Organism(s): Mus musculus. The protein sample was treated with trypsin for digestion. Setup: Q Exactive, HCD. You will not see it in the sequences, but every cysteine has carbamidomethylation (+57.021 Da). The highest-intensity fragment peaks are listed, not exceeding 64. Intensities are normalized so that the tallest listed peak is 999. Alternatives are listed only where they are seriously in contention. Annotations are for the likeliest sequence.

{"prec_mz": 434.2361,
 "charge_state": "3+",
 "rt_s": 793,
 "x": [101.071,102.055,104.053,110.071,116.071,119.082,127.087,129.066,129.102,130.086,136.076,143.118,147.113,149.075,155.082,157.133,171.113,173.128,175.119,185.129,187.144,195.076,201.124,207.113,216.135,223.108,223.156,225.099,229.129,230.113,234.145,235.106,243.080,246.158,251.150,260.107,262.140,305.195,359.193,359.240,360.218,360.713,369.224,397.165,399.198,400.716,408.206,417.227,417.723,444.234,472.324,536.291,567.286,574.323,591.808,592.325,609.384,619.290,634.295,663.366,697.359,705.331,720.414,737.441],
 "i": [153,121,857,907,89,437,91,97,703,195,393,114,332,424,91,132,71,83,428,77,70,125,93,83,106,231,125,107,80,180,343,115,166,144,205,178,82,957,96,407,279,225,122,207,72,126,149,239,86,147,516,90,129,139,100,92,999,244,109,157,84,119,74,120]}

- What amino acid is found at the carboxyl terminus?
  K, lysine.

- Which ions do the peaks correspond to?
  - 147.113: y1
- 234.145: y2
- 592.325: y6
- 663.366: y7
- 400.716: y8(2+)
- 444.234: y9(2+)
- 536.291: y11(2+)
- 230.113: b2
- 129.102: y1-H2O
- 130.086: y1-NH3
- 216.135: y2-H2O
- 201.124: y4-NH3(2+)
- 574.323: y6-H2O
- 591.808: y12-NH3(2+)
- 359.193: internal-SSAI
- 101.071: imm(Q)
- 110.071: imm(H)

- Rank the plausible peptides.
  TQALSHASSAISK (99%)
Probably mixed in: MQHLIAR, 2+, precursor 434.75. Ions: y1 175.119, y2 246.158, b2 260.107, y3 359.240, b3 397.165, y4 472.324, y5 609.384, y6 737.441